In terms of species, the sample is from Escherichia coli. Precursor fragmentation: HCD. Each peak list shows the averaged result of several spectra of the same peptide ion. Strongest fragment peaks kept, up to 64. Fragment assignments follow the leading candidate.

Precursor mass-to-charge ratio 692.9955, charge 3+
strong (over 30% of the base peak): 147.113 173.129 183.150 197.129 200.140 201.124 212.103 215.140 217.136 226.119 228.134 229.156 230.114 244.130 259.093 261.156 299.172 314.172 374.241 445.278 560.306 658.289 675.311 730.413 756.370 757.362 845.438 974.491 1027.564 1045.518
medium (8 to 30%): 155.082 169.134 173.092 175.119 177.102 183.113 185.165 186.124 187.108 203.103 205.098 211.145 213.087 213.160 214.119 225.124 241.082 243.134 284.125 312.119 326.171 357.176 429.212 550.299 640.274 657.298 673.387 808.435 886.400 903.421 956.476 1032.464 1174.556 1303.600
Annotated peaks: y1 at 147.113; y2 at 261.156; y3 at 374.241; y4 at 445.278; y5 at 560.306; y6 at 673.387; y7 at 730.413; y8 at 845.438; y10 at 1045.518; y11 at 1174.556; y12 at 1303.600; b2 at 243.134; b6 at 675.311; b8 at 903.421; b9 at 1032.464; y2-NH3 at 244.130; y9-H2O at 956.476; b2-H2O at 225.124; b4-H2O at 429.212; b6-H2O at 657.298; b6-NH3 at 658.289; b7-H2O at 756.370; b8-NH3 at 886.400; a2 at 215.140; GF-CO internal at 177.102; NV-CO internal at 186.124; LN-CO internal at 200.140; GF internal at 205.098; NV internal at 214.119; LN internal at 228.134; EE-H2O internal at 241.082; EE internal at 259.093; ALN internal at 299.172; GLDA internal at 357.176; b7-H2O iso1 at 757.362
Candidate: ELGFNNVEEAEDGLDALNK
Confidence in the match: almost certain
Intensity explained: 56%
Order not fixed by the main ion series: E1-L2, G3-N6, A10-E11